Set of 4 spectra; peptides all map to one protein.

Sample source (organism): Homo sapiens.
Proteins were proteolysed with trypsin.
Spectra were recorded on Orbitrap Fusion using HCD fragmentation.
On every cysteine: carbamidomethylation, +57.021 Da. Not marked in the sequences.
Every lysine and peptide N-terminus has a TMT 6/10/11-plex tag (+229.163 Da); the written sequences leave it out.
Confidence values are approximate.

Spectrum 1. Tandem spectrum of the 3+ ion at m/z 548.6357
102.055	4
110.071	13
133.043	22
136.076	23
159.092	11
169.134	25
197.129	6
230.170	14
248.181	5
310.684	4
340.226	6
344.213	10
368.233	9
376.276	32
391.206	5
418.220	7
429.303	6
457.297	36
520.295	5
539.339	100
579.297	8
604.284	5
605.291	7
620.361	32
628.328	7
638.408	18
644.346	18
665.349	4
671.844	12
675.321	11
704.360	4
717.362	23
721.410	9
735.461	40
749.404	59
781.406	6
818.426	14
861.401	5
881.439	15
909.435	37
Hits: {"NIYECPVYK": 0.99}
Fragment matches:
102.055	4	imm E
110.071	13	none
133.043	22	imm C(cam)
136.076	23	imm Y
159.092	11	none
169.134	25	int. PV-CO
197.129	6	int. PV
230.170	14	tag ion
248.181	5	none
310.684	4	none
340.226	6	none
344.213	10	b1
368.233	9	y4++
376.276	32	y1
391.206	5	none
418.220	7	none
429.303	6	a2
457.297	36	b2
520.295	5	none
539.339	100	y2
579.297	8	none
604.284	5	none
605.291	7	none
620.361	32	b3
628.328	7	none
638.408	18	y3
644.346	18	none
665.349	4	none
671.844	12	none
675.321	11	none
704.360	4	none
717.362	23	none
721.410	9	a4
735.461	40	y4
749.404	59	b4
781.406	6	none
818.426	14	none
861.401	5	none
881.439	15	a5
909.435	37	b5

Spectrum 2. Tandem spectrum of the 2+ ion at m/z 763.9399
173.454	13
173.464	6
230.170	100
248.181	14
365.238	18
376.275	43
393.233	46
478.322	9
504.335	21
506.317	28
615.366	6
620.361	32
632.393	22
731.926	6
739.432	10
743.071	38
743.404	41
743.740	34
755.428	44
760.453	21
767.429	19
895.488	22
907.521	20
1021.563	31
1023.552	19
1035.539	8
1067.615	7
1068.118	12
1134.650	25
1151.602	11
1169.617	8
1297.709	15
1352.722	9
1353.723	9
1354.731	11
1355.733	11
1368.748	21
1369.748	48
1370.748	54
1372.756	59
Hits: {"YLNFQQQK": 0.99}
Fragment matches:
173.454	13	none
173.464	6	none
230.170	100	tag ion
248.181	14	none
365.238	18	a1
376.275	43	y1
393.233	46	b1
478.322	9	a2
504.335	21	y2
506.317	28	b2
615.366	6	y3-NH3
620.361	32	b3
632.393	22	y3
731.926	6	none
739.432	10	a4
743.071	38	none
743.404	41	none
743.740	34	none
755.428	44	parent-NH3++
760.453	21	y4
767.429	19	b4
895.488	22	b5
907.521	20	y5
1021.563	31	y6
1023.552	19	b6
1035.539	8	none
1067.615	7	none
1068.118	12	none
1134.650	25	y7
1151.602	11	b7
1169.617	8	none
1297.709	15	none
1352.722	9	none
1353.723	9	none
1354.731	11	none
1355.733	11	none
1368.748	21	none
1369.748	48	none
1370.748	54	none
1372.756	59	none

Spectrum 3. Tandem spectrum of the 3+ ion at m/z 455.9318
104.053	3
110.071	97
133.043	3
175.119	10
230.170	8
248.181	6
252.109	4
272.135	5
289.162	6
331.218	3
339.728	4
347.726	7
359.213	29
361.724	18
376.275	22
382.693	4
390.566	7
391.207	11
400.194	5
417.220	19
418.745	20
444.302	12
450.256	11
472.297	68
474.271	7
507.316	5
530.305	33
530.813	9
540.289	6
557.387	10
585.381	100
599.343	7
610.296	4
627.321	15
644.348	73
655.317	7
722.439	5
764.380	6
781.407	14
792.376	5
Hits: {"EILHNLQNR": 0.99}
Fragment matches:
104.053	3	none
110.071	97	imm H
133.043	3	none
175.119	10	y1
230.170	8	tag ion
248.181	6	none
252.109	4	int. HN
272.135	5	y2-NH3
289.162	6	y2
331.218	3	a1
339.728	4	none
347.726	7	none
359.213	29	b1
361.724	18	b4++
376.275	22	none
382.693	4	y6-NH3++
390.566	7	none
391.207	11	y6++
400.194	5	y3-NH3
417.220	19	y3
418.745	20	b5++
444.302	12	a2
450.256	11	parent-NH3+++
472.297	68	b2
474.271	7	none
507.316	5	none
530.305	33	y4
530.813	9	none
540.289	6	none
557.387	10	a3
585.381	100	b3
599.343	7	none
610.296	4	none
627.321	15	y5-NH3
644.348	73	y5
655.317	7	none
722.439	5	b4
764.380	6	y6-NH3
781.407	14	y6
792.376	5	none

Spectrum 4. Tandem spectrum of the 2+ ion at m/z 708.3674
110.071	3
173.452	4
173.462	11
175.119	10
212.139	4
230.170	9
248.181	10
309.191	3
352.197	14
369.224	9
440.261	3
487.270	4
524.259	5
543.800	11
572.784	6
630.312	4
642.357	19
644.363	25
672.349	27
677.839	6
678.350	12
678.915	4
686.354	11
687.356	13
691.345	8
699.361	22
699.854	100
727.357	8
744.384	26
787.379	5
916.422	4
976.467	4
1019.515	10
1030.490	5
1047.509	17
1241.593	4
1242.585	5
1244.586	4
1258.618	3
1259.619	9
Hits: {"NREDMTAPPR": 0.99}
Fragment matches:
110.071	3	none
173.452	4	none
173.462	11	none
175.119	10	y1
212.139	4	none
230.170	9	tag ion
248.181	10	none
309.191	3	none
352.197	14	y3-NH3
369.224	9	y3
440.261	3	y4
487.270	4	none
524.259	5	b7++
543.800	11	none
572.784	6	b8++
630.312	4	none
642.357	19	none
644.363	25	none
672.349	27	y6
677.839	6	none
678.350	12	none
678.915	4	none
686.354	11	none
687.356	13	none
691.345	8	none
699.361	22	parent-H2O++
699.854	100	parent-NH3++
727.357	8	b4-NH3
744.384	26	b4
787.379	5	y7
916.422	4	y8
976.467	4	b6
1019.515	10	a7
1030.490	5	b7-NH3
1047.509	17	b7
1241.593	4	none
1242.585	5	none
1244.586	4	none
1258.618	3	none
1259.619	9	none

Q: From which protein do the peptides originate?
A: Dynein axonemal heavy chain 17 (DNAH17, Q9UFH2).